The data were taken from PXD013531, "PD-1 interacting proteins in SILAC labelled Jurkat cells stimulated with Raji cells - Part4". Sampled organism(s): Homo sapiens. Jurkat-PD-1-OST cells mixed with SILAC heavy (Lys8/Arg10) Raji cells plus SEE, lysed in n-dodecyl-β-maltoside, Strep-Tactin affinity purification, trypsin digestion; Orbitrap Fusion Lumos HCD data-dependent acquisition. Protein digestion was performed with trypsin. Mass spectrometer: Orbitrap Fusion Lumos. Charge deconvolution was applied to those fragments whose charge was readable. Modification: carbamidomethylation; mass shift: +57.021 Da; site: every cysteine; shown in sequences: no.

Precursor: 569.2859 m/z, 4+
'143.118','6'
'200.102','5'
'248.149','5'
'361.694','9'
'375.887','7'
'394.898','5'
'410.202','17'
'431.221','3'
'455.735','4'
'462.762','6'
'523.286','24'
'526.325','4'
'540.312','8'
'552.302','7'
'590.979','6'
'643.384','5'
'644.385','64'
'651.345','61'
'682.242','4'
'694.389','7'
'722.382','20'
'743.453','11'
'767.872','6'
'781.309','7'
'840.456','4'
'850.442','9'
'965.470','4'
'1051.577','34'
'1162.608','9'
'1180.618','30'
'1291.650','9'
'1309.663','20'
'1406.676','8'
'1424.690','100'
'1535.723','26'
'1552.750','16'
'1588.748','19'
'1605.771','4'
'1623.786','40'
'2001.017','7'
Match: DR(+10)QLQAQDEEGGGHVPER(+10)PK(+8), probability 98%
Chemical formula: C74[13C]18H148N22[15N]10O34
Precursor mass error: +0.1 ppm
Bonds covered: 10 of 19
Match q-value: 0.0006
Protein: Lymphocyte-specific protein 1 (LSP1, P33241)
Protein positions: 41-60
Observed mass: 2273.114 Da
Assignments: 1424.690 = y13, 644.385 = y5, 651.345 = b5, 1623.786 = y15, 1051.577 = y10, 1180.618 = y11, 1535.723 = y14-NH3, 523.286 = b4, 1309.663 = y12, 722.382 = b6, 410.202 = b3, 1552.750 = y14, 743.453 = y6, 1162.608 = y11-H2O, 850.442 = b7, 361.694 = b6++, 1291.650 = y12-H2O, 1406.676 = y13-H2O, 694.389 = a6, 767.872 = y14-H2O++, 200.102 = int(QA), 965.470 = b8, 1605.771 = y15-H2O